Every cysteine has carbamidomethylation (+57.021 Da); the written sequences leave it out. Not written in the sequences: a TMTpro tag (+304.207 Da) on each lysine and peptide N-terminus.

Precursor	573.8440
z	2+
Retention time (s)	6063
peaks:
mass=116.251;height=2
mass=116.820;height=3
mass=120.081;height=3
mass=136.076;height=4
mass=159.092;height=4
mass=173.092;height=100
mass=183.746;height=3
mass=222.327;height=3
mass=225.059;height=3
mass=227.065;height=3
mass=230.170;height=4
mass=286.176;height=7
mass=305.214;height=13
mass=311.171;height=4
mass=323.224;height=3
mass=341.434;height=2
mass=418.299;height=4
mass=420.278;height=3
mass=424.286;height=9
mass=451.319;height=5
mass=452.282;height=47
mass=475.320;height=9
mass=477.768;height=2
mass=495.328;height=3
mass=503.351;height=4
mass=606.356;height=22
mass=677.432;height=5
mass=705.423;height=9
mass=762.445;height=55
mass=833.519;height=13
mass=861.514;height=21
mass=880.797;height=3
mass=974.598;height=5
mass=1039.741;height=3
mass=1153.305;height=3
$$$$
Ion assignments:
120.081: F immonium
173.092: y2
286.176: y3
305.214: whole tag
311.171: internal PGVG
424.286: a1
452.282: b1
606.356: b3
677.432: a4
705.423: b4
762.445: b5
833.519: a6
861.514: b6
974.598: b7
Matches: {"FPGVGVLPG": "99%"}
Matched intensity: 81% | Cleavages seen: 6 of 8 | Protein match: Elastin (ELN, P15502) | Measured neutral mass: 1145.673 Da

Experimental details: Biological source: Homo sapiens. Proteolysis was carried out with trypsin. Tandem mass spectra were obtained on Orbitrap Exploris 480 by means of HCD fragmentation.